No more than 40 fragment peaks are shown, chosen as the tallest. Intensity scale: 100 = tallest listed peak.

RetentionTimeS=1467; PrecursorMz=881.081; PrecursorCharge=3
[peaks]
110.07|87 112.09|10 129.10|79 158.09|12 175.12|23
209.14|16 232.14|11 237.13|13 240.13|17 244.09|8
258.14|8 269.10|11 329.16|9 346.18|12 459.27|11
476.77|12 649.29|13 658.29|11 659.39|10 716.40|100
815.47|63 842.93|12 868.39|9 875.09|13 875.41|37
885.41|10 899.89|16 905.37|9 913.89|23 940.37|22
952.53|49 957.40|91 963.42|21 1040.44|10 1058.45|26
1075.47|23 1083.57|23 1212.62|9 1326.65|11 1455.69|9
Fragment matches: imm(H) (110.07), imm(R-17) (112.09), y1-17 (158.09), y1 (175.12), internal-HV-28 (209.14), y2 (232.14), internal-HV (237.13), internal-KE-18 (240.13), internal-EN (244.09), internal-KE (258.14), internal-MH (269.10), y3-17 (329.16), y3 (346.18), y4 (459.27), y9(2+) (476.77), b13-18(2+) (649.29), b13(2+) (658.29), y7 (716.40), y8 (815.47), y15(2+) (842.93), parent-17(3+) (875.41), b17-17(2+) (905.37), b17(2+) (913.89), b10-17 (940.37), y9 (952.53), b10 (957.40), b18(2+) (963.42), b11-18 (1040.44), b11 (1058.45), y10 (1083.57), y11 (1212.62), y12 (1326.65), y13 (1455.69)
Peptide call: RGATN[-17.0265]TSNGDTKENEMHVGSLLNGR
Chance of being right: 0.35
Runners-up: RGATNTSN[-17.0265]GDTKENEMHVGSLLNGR (prob. 0.35); another sequence or form (prob. 0.30)
Same sequence; the site is what is uncertain.
Neutral mass: 2640.221 Da

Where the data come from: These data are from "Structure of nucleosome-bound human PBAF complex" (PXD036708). The sample was sourced from Homo sapiens. Structural study of the recombinant 13-subunit human PBAF chromatin remodeling complex bound to an in vitro acetylated nucleosome in the ADP-BeF3 state. Cross-linking mass spectrometry of the PBAF-nucleosome complex supported cryo-EM model building; the three runs are repeat injections of one cross-linked sample. Sample details: strain: Expi293F; material: purified recombinant PBAF complex bound to acetylated nucleosome; treatment: DSS cross-linking with ADP-BeF3. Digestion was done with trypsin. Acquisition: HCD on Q Exactive.